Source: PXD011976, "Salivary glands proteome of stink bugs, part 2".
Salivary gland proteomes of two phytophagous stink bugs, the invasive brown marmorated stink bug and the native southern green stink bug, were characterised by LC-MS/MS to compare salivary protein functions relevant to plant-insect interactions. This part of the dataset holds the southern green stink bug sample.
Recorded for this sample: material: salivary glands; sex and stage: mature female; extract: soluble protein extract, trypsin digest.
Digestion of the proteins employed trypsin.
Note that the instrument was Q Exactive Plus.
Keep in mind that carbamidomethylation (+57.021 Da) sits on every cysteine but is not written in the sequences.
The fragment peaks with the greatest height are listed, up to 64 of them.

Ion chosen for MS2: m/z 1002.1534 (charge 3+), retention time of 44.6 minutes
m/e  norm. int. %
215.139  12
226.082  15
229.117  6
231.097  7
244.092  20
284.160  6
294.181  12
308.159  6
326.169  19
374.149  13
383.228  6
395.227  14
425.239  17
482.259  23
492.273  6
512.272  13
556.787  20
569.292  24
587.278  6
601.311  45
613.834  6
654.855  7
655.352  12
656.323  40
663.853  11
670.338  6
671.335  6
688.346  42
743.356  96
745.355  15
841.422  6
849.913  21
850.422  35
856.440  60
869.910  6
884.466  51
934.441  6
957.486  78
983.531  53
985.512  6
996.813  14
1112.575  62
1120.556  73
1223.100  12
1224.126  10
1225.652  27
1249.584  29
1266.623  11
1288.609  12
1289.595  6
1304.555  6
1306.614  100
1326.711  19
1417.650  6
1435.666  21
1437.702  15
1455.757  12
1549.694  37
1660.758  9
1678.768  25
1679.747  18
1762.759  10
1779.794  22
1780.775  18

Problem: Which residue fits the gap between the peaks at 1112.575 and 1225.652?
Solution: Subtraction gives 113.077, which matches the residue mass of leucine or isoleucine (L/I) (113.084).

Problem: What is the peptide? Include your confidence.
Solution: KMGNAVSPVVELTENEGEYTLSSSSTFK, 99%

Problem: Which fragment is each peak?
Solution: 1306.614 [y12], 743.356 [y7], 957.486 [y9], 1120.556 [y10], 1112.575 [b11], 856.440 [y8], 983.531 [b10], 884.466 [b9], 601.311 [b6], 688.346 [b7], 656.323 [y6], 1549.694 [y14], 850.422 [b16++ iso1], 1249.584 [y11], 1225.652 [b12], 1678.768 [y15], 569.292 [y5], 482.259 [y4], 1779.794 [y16], 1435.666 [y13], 849.913 [b16++], 244.092 [int. EN], 556.787 [b11++], 1326.711 [b13], 425.239 [int. PVVE], 226.082 [int. EN-H2O], 395.227 [y3], 374.149 [int. MGNA], 215.139 [int. LT], 655.352 [b13-NH3++], 1455.757 [b14], 294.181 [y2], 1288.609 [y12-H2O], 663.853 [b13++], 1762.759 [y16-NH3], 1660.758 [y15-H2O], 654.855 [b13-H2O++], 231.097 [int. TE], 869.910 [b17-NH3++], 1417.650 [y13-H2O], 492.273 [b10++], 383.228 [int. VSPV], 934.441 [b18-NH3++], 1289.595 [y12-NH3], 670.338 [b7-H2O], 284.160 [int. VSP], 229.117 [int. VE], 841.422 [b16-NH3++]